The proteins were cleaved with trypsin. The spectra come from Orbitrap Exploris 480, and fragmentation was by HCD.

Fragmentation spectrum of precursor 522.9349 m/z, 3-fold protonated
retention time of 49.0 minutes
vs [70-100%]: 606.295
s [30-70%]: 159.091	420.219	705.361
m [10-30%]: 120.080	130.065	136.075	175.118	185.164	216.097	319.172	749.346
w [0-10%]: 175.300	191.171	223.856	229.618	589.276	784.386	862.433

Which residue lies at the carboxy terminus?
R, that is, arginine.

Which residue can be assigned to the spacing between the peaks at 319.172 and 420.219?
Taking the difference yields 101.047, in agreement with threonine (T), residue mass 101.048.

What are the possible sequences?
TNEALGYIVWTGSR - firm

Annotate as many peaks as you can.
606.295 is y5 | 420.219 is y4 | 705.361 is y6 | 159.091 is immonium W | 319.172 is y3 | 136.075 is immonium Y | 749.346 is b7 | 175.118 is y1 | 216.097 is b2 | 589.276 is y5-17 | 862.433 is b8

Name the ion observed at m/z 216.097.
Peak at m/z 216.097, assigned b2: the first 2 residues (TN), charge 1+.

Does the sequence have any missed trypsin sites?
Zero.

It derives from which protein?
Insulin-degrading enzyme (CELE_F44E7.4, O16249), residues 867 to 880.

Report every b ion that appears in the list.
b2, b7 and b8.